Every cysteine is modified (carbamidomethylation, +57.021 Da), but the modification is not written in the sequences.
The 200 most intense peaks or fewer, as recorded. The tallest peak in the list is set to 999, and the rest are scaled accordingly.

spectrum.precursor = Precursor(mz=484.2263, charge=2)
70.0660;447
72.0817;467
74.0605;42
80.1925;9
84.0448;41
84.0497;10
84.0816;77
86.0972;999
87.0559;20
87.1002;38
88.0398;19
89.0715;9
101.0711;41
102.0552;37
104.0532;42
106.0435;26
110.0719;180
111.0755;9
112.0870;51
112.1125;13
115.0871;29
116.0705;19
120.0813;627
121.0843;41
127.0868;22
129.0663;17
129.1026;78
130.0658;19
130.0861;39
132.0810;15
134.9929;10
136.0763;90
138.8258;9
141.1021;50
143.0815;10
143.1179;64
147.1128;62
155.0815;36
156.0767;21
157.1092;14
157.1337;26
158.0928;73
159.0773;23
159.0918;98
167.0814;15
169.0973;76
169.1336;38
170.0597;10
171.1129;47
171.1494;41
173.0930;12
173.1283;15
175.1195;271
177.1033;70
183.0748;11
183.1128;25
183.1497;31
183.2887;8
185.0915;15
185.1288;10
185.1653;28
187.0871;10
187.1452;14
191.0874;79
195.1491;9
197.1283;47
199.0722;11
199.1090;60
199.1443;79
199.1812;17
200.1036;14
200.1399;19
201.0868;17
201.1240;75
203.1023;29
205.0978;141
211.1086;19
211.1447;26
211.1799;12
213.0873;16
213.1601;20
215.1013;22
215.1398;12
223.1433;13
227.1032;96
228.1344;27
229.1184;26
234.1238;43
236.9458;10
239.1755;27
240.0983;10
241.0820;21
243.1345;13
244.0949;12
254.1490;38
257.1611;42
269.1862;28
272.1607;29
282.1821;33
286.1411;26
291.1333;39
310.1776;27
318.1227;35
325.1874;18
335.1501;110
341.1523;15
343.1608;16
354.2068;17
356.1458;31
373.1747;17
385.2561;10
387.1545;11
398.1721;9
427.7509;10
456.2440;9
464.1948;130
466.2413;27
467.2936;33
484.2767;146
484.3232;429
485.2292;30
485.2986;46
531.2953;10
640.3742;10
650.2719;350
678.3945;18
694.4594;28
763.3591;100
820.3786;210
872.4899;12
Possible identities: {"FGLWECR": "high, 99%"}
Modified residues: only the fixed ones | Elemental formula: C44H62N12O11S | Monoisotopic mass: 966.4382 Da | Precursor mass error: -0.1 ppm | Backbone bonds with an ion: 6 of 6 | Protein match: 27 kDa antigen Cfp30B (SRIMR7_36310, A0ABY3ZE21) | Protein positions: 120-126 | Measured neutral mass: 966.438 Da | Order not shown by the fragments: none
Annotated peaks: 175.1195 -> y1, 335.1501 -> y2, 464.1948 -> y3, 650.2719 -> y4, 763.3591 -> y5, 820.3786 -> y6, 205.0978 -> b2, 157.1092 -> y1-H2O, 158.0928 -> y1-NH3, 318.1227 -> y2-NH3, 373.1747 -> y5-H2O²⁺, 187.0871 -> b2-H2O, 177.1033 -> a2, 143.1179 -> int(GL-CO), 171.1129 -> int(GL), 84.0448 -> imm(E-H2O), 86.0972 -> imm(L/I), 102.0552 -> imm(E), 112.0870 -> imm(R-NH3), 120.0813 -> imm(F), 159.0918 -> imm(W), 87.1002 -> imm(L/I) iso1, 121.0843 -> imm(F) iso1

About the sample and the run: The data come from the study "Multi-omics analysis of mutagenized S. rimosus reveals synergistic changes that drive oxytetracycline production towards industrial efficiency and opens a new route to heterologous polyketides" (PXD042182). Material from Streptomyces rimosus subsp. rimosus was analysed. The digestion used trypsin. Tandem mass spectra were obtained on Q Exactive HF. Fragment peaks have been charge-reduced to 1+ wherever their charge could be determined.